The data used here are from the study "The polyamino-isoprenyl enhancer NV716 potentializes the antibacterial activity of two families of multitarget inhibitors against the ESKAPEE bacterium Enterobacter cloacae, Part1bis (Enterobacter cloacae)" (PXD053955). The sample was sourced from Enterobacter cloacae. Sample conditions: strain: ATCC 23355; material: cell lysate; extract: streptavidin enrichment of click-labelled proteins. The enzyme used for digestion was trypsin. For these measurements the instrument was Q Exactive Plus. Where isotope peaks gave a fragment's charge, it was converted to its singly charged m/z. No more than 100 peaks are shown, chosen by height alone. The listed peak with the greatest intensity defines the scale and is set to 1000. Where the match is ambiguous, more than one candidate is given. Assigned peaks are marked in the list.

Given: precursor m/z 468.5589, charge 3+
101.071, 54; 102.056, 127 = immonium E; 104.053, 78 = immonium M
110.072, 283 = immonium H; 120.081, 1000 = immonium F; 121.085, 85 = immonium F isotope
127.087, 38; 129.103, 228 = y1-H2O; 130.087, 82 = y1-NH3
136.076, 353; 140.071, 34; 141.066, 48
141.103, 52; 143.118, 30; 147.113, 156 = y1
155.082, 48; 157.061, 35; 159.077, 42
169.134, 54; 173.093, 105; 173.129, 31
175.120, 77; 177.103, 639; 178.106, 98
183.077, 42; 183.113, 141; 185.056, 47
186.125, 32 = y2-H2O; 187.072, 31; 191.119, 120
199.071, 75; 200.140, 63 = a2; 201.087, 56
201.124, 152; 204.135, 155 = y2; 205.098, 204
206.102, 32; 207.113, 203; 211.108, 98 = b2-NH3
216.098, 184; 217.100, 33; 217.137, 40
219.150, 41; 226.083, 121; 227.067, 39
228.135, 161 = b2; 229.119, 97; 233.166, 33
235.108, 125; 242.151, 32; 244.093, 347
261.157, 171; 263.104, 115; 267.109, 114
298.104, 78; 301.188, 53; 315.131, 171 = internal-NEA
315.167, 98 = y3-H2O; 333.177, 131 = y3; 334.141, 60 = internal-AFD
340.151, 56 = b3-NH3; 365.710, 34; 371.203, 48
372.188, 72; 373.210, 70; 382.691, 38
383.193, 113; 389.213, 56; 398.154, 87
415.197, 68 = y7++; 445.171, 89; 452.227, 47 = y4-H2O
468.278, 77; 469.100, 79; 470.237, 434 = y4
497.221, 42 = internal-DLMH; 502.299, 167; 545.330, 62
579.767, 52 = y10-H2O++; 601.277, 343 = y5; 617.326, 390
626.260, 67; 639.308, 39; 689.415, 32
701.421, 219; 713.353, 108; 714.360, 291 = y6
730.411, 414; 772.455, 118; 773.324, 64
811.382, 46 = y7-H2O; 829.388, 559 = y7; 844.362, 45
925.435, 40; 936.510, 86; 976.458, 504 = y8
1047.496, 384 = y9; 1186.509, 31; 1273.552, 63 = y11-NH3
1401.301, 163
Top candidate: INEAFDLMHEGK - confident, 99%
Modifications: none; Molecular formula: C61H94N16O20S; Calculated mass: 1402.6551 Da; Precursor mass error: -0.2 ppm; Bonds covered: 10 of 11; Measured neutral mass: 1402.655 Da